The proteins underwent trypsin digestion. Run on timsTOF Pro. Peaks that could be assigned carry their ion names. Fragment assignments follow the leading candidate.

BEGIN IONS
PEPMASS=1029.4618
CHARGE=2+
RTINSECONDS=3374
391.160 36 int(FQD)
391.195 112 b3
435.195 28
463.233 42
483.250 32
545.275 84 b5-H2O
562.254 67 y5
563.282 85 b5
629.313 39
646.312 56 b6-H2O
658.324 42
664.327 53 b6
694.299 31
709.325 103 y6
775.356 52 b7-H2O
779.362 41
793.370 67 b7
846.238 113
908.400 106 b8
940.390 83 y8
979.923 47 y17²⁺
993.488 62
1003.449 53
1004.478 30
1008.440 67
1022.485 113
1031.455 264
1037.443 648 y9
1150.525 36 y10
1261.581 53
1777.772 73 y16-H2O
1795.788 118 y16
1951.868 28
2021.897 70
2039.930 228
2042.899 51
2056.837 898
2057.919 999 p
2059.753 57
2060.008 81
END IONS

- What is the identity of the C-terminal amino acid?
  Arginine, R.

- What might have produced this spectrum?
  VYQATTEDLPC(+57.02)AFQDGSR [0.99]

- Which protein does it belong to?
  Repulsive guidance molecule A isoform X1 (LOC106613761, A0ABM3CA42, Salmo salar), residues 254 to 271.

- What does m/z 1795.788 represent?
  Identity of m/z 1795.788: y16 - the last 16 residues (QATTEDLPCAFQDGSR), charge 1+.